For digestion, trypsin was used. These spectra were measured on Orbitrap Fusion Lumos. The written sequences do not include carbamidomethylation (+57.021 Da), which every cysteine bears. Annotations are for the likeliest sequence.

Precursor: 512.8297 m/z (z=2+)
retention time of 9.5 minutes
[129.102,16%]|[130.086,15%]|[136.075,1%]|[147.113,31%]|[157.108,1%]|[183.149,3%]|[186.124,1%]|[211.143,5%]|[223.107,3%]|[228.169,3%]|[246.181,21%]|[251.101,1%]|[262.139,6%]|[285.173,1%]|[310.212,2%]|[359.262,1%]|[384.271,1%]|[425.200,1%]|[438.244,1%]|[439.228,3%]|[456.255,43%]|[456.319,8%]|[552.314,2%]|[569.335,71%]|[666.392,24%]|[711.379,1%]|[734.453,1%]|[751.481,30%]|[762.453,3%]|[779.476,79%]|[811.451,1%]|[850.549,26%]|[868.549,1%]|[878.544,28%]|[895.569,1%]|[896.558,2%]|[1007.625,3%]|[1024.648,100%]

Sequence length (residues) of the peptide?
9 residues.

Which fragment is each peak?
y1 147.113, y2 246.181, y3 359.262, y4 456.319, y8 868.549, b4 456.255, b5 569.335, b5²⁺ 285.173, b6 666.392, b7 779.476, b8 878.544, y1-H2O 129.102, y1-NH3 130.086, y2-H2O 228.169, b4-H2O 438.244, b4-NH3 439.228, b5-NH3 552.314, b7-NH3 762.453, a7 751.481, a8 850.549, parent 1024.648, int IP-CO 183.149, int IP 211.143, int PLV 310.212

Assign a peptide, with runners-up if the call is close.
RALDIPLVK (confidence 0.99)

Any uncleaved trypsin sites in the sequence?
The enzyme failed to cut after R1, giving a count of 1.

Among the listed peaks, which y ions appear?
y1, y2, y3, y4 and y8.

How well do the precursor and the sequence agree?
We calculate m/z 512.8293, so the error is +0.8 ppm.

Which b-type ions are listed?
b4, b5, b6, b7 and b8.